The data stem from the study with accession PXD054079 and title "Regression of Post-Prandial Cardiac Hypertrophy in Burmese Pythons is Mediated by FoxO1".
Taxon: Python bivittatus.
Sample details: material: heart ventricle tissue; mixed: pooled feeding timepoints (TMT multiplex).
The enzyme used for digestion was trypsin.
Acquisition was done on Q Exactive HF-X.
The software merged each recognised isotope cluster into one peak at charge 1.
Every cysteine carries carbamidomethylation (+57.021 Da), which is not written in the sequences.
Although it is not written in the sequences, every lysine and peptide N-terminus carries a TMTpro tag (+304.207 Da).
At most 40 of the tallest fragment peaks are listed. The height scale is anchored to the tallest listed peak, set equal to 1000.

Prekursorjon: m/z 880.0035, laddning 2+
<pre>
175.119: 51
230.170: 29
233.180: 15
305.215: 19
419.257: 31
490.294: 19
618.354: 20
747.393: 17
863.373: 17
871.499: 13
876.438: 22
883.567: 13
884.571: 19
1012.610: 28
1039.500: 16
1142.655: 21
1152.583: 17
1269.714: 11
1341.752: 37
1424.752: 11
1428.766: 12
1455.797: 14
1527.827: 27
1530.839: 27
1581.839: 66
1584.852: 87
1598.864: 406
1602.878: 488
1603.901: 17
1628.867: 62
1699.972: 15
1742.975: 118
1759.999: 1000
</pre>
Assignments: 175.119 [y1 +R] | 883.567 [y4 +YIK] | 1012.610 [y5 +E] | 1269.714 [y7 +QE] | 419.257 [b1 +N] | 490.294 [b2 +A] | 618.354 [b3 +Q] | 747.393 [b4 +E] | 876.438 [b5 +E] | 1039.500 [b6 +Y] | 1152.583 [b7 +I] | 305.215 [cleaved tag]
Proposed peptides:
  NAQEEYIKR, good
Error: +0.2 ppm
Backbone bonds with an ion: 8 of 8
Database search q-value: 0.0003
Source protein: Fructose-bisphosphate aldolase (ALDOA, A0A9F2MXU9)
Residues: 323-331
Order not shown by the fragments: none